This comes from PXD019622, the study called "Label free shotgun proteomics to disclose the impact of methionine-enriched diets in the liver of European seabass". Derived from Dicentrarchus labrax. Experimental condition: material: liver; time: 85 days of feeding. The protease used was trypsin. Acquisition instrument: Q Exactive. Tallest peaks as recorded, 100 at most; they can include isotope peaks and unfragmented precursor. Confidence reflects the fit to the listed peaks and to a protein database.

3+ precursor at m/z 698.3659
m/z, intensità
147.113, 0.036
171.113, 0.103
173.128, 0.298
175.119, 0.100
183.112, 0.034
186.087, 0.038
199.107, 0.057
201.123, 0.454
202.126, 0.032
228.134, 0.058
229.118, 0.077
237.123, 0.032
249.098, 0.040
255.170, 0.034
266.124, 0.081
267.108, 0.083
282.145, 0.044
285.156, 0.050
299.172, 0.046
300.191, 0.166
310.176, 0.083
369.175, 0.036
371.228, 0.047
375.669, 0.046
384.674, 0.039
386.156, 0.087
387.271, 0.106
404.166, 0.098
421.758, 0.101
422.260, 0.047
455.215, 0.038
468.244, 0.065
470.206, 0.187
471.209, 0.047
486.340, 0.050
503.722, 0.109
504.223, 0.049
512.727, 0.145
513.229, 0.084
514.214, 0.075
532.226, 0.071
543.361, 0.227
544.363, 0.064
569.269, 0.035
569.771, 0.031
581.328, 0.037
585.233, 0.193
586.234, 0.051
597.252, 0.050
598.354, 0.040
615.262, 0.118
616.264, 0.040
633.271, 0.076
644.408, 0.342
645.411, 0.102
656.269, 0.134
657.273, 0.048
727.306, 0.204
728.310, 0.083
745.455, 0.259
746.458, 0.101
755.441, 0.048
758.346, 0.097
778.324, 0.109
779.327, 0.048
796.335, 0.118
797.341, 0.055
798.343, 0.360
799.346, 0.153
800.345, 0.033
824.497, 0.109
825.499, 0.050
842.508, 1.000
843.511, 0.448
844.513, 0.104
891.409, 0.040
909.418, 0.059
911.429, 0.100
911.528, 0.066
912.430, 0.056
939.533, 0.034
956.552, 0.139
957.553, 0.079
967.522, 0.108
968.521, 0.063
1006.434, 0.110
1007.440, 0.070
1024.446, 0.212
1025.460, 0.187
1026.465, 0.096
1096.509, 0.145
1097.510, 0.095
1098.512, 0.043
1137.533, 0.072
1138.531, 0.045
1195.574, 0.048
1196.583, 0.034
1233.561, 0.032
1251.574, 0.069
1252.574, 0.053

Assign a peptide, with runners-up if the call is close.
{"EHHQTYLDLNPTTGVIVR": "99%"}

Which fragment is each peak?
PT-CO internal 171.11
y1 175.12
PT internal 199.11
LD-CO internal 201.12
LD-CO internal M+1 202.13
LN internal 228.13
LD internal 229.12
b2-H2O 249.10
HQ internal 266.12
b2 267.11
TGVI internal 371.23
b3-H2O 386.16
y3 387.27
b3 404.17
y8 2+ 421.76
y8 2+ M+1 422.26
b7 2+ 455.22
y4 486.34
b8-H2O 2+ 503.72
b8-H2O 2+ M+1 504.22
b8 2+ 512.73
b8 2+ M+1 513.23
b4-H2O 514.21
b4 532.23
y5 543.36
y5 M+1 544.36
b9 2+ 569.27
b9 2+ M+1 569.77
b5-H2O 615.26
b5-H2O M+1 616.26
b5 633.27
y6 644.41
y6 M+1 645.41
y7 745.46
y7 M+1 746.46
b6-H2O 778.32
b6-H2O M+1 779.33
b6 796.34
b6 M+1 797.34
y8-H2O 824.50
y8-H2O M+1 825.50
y8 842.51
y8 M+1 843.51
y8 M+2 844.51
b7-H2O 891.41
b7 909.42
y9 956.55
y9 M+1 957.55
b8-H2O 1006.43
b8-H2O M+1 1007.44
b8 1024.45
b9 1137.53
b9 M+1 1138.53
b10-H2O 1233.56
b10 1251.57
b10 M+1 1252.57

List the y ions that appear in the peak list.
y1, y3, y4, y5, y6, y7, y8 and y9.

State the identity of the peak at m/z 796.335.
mz=796.335; ion=b6; description=the first 6 residues (EHHQTY), charge 1+

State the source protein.
Lysosome membrane protein 2 (LOC127370461, A0A8C4F2D3), residues 367 to 384.